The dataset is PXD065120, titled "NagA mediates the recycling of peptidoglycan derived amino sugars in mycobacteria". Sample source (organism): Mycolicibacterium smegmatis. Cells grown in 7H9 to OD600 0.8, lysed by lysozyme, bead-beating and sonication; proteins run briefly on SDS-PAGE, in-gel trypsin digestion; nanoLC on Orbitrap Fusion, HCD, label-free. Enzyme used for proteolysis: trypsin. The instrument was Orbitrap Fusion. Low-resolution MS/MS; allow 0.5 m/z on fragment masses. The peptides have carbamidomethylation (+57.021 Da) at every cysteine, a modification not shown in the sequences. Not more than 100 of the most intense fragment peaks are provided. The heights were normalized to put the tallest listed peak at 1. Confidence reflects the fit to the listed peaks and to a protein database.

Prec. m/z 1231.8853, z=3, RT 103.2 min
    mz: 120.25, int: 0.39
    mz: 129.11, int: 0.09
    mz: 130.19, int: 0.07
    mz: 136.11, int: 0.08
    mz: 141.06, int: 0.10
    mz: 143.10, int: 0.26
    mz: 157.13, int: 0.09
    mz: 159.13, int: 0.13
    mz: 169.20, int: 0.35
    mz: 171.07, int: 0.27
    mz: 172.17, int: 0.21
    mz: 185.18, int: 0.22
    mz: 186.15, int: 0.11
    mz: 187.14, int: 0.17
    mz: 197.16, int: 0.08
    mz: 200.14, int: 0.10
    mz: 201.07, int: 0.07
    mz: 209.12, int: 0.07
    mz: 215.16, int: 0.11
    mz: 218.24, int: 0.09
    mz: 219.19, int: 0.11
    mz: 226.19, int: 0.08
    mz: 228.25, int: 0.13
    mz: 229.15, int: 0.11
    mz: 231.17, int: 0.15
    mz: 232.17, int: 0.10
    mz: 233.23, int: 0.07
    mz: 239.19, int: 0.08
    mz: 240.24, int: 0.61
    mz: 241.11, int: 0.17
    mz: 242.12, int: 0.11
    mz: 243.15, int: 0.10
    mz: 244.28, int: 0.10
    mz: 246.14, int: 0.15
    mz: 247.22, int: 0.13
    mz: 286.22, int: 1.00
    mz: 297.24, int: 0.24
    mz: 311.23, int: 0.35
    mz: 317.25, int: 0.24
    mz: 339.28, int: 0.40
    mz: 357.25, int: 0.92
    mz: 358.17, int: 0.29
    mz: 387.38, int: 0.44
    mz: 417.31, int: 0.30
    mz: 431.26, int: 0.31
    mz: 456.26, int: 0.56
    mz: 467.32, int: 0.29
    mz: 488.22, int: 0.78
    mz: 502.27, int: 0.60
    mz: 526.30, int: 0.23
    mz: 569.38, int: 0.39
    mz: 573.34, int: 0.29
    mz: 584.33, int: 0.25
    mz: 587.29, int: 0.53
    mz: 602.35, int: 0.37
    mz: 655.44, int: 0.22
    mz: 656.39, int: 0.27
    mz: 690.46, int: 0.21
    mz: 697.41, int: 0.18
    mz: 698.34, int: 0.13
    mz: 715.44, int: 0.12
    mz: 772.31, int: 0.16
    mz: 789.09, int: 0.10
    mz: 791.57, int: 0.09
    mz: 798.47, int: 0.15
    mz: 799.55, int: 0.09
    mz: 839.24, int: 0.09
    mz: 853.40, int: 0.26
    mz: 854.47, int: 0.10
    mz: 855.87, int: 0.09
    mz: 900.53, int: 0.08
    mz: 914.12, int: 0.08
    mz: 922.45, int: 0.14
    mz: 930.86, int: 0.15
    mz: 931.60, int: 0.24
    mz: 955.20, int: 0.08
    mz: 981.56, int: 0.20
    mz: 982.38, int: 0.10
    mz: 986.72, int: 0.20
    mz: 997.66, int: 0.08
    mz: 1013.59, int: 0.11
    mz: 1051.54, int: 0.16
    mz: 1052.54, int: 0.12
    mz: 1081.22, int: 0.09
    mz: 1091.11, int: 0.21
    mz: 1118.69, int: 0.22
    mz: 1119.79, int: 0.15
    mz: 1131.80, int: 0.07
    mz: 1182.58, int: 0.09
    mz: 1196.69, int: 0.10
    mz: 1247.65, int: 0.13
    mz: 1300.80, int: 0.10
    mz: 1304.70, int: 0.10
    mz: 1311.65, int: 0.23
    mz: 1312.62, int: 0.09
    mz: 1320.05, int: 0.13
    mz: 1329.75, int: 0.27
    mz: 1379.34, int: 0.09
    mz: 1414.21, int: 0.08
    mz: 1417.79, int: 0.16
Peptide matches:
1. TREFEQMEMEFFVEPSTAAEWHQYWIDTR (prob. 99%)
Elemental formula: C167H233N41O51S2
Monoisotopic mass: 3692.6341 Da
Error: +0.0 ppm
Share of listed intensity explained: 22%
Cleavages seen: 10 of 28
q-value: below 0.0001
Protein match: Glycine--tRNA ligase (glyS, A0R0R9)
Observed mass: 3692.634 Da
Order not shown by the fragments: T1-E3, F4-M7, F11-E14, P15-E20, W21-H22, W25-R29
Assigned peaks:
F immonium: 120.25
Y immonium: 136.11
y1-H2O: 157.13
W immonium: 159.13
b2-H2O: 240.24
b3: 387.38
b8 2+: 526.30
b10 2+: 656.39
y5: 690.46
y6: 853.40
y6 isotope: 854.47
b7: 922.45
y15 2+: 930.86
y7: 981.56
y7 isotope: 982.38
b8: 1051.54
b8 isotope: 1052.54
y18 2+ or y8: 1118.69
b9: 1182.58
y9: 1304.70
b10: 1311.65
b10 isotope: 1312.62